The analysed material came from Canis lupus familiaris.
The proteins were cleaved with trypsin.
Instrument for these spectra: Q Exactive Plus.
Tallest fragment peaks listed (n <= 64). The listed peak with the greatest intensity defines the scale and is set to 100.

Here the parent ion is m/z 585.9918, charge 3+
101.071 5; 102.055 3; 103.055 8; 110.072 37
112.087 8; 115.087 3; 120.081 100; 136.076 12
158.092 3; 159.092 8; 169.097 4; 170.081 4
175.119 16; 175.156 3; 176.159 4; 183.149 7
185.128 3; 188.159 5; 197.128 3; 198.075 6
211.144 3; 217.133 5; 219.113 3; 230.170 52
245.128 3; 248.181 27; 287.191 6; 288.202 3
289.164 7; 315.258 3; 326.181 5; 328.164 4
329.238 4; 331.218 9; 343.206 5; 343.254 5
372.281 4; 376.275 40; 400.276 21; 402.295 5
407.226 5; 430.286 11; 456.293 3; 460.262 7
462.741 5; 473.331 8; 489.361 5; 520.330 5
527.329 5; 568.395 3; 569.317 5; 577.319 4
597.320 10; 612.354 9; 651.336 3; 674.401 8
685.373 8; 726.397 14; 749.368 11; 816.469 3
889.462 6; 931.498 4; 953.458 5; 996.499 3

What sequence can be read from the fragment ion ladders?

The 3+ precursor ion, m/z 585.9918, has neutral mass 1754.954 Da.

y series | from C-terminus | start H2O + H+ (19.018):
y1 175.119: +156.101 = R
y3 343.206: +168.087 = possibly A + P
y4 456.293: +113.087 = L/I
y5 527.329: +71.036 = A
y6 674.401: +147.072 = F
y8 816.469: +142.068 = perhaps A + A
y9 931.498: +115.029 = D
Difference between MH+ and the last y ion: 824.46 = a gap, left open

Reading from the N-terminal end, the b series starts at a proton (1.007):
b1 287.191: +286.184 = G with the terminal +229.16
b2 400.276: +113.085 = L/I
b4 612.354: +212.078 = possibly D + P
b5 726.397: +114.043 = N

b 726.397 plus y 931.498 differs from the neutral mass plus two protons by 99.07 = V

Putting the steps together: (tmt)-GL(212.078 Da)NVD(142.068 Da)FAL(168.087 Da)R. This is not a full sequence. I and L are not distinguished.

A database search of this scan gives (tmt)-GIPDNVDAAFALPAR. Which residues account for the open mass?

- PD: calculated 212.080, observed 212.078
- AA: calculated 142.074, observed 142.068
- PA: calculated 168.090, observed 168.087
Total: 1754.952 Da calculated, 1754.954 Da from the precursor.

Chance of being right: 99%
Fragment ions: 112.087 is immonium R-NH3, 120.081 is immonium F, 158.092 is y1-NH3, 175.119 is y1, 230.170 is whole tag, 287.191 is b1, 326.181 is y3-NH3, 343.206 is y3, 372.281 is a2, 400.276 is b2, 456.293 is y4, 527.329 is y5, 612.354 is b4, 674.401 is y6, 726.397 is b5, 816.469 is y8, 931.498 is y9